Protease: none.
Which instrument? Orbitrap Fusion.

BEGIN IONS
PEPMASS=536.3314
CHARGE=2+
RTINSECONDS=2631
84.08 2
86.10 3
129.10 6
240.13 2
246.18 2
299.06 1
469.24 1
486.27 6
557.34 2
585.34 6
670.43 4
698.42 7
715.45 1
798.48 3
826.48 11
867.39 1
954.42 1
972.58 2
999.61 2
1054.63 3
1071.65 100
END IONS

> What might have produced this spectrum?
RSIEVLQKV 99%

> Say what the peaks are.
84.08 [immonium K-NH3]; 86.10 [immonium L/I]; 246.18 [y2+]; 469.24 [b4-NH3+]; 486.27 [b4+]; 557.34 [a5+]; 585.34 [b5+]; 670.43 [a6+]; 698.42 [b6+]; 798.48 [a7+]; 826.48 [b7+]; 1071.65 [precursor+]